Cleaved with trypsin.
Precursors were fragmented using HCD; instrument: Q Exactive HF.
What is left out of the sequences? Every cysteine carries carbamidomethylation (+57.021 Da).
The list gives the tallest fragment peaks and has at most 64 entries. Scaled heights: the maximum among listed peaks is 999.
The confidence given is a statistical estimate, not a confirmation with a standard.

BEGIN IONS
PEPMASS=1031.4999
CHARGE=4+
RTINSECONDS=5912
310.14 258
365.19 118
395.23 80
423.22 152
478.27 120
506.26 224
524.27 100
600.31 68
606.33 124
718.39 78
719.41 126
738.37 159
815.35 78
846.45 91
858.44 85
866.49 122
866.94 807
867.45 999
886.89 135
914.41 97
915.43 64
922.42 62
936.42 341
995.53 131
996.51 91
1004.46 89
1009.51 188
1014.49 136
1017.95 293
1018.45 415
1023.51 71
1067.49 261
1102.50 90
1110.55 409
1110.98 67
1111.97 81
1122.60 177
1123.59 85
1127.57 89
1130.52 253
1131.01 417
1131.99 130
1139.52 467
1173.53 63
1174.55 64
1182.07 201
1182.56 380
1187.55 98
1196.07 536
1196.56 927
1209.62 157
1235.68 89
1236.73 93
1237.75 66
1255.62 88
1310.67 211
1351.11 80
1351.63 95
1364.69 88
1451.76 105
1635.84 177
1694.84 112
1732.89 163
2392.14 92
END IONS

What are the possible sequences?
{"AESGWFHVEEDRNTNVYVSGLPPDITVDEFIQLMSK": "confident"}

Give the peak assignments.
PPD internal (310.14), y3 (365.19), LPPD internal (423.22), y4 (478.27), PPDIT internal (524.27), y5 (606.33), y6 (719.41), b7 (815.35), y15-NH3^2 (858.44), y7 (866.49), y15^2 (866.94), y15^2 iso1 (867.45), b15^2 (886.89), b8 (914.41), b16^2 (936.42), y8 (995.53), b17^2 (1017.95), b17^2 iso1 (1018.45), b18^2 (1067.49), b19-NH3^2 (1102.50), y9 (1110.55), b20-H2O^2 (1130.52), b20-NH3^2 (1131.01), b20^2 (1139.52), b21-NH3^2 (1187.55), b21^2 (1196.07), b21^2 iso1 (1196.56), y10 (1209.62), y11 (1310.67), y14 (1635.84), y15 (1732.89)

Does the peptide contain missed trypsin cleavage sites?
1 found, after R12.

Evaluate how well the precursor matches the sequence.
The m/z should be 1031.4993 in theory, so the error is +0.6 ppm.

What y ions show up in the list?
y3, y4, y5, y6, y7, y8, y9, y10, y11, y14 and y15.